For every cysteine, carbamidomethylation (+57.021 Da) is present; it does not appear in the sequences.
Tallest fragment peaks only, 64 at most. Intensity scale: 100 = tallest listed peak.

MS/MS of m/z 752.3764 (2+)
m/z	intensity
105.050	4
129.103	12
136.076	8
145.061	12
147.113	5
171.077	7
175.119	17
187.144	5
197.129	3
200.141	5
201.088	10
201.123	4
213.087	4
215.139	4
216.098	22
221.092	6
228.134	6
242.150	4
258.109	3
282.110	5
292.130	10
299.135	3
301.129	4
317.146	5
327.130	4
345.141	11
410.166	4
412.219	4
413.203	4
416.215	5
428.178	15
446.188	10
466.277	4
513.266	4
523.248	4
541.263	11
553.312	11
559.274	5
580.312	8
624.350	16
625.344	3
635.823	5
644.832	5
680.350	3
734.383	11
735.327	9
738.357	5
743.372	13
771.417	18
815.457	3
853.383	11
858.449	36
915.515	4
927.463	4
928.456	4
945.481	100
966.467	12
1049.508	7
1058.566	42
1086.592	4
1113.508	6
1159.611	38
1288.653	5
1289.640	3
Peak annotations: Y immonium 136.076, b2+ 145.061, y1+ 175.119, int(TL-CO) 187.144, int(TL-H2O) 197.129, int(AE) 201.088, int(LS) 201.123, int(TL) 215.139, b3+ 216.098, int(GAE) 258.109, a4+ 317.146, b4-H2O+ 327.130, b4+ 345.141, b5-H2O+ 428.178, b5+ 446.188, y3+ 466.277, b6-H2O+ 541.263, y4+ 553.312, b6+ 559.274, y10++ 580.312, y5+ 624.350, y11-H2O++ 635.823, y11++ 644.832, y12++ 680.350, parent-H2O++ 743.372, y6+ 771.417, y7+ 858.449, y8-H2O+ 927.463, y8-NH3+ 928.456, y8+ 945.481, y9+ 1058.566, y10+ 1159.611, y11+ 1288.653
Likeliest peptide: SGAETLSSFASYKR - 99%
PTMs: none; Chemical formula: C65H102N18O23; Monoisotopic mass: 1502.7365 Da; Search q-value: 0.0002; Source protein: RagB/SusD domain protein (PBR_0731, D8DT52); Protein positions: 496-509

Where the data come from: The sample was prepared from Segatella baroniae B14. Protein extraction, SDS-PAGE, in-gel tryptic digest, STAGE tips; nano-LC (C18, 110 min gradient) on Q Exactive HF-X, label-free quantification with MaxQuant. Sample conditions: strain: B14; material: cells; medium: M2-B. Digestion enzyme: trypsin. Ion dissociation was performed by HCD.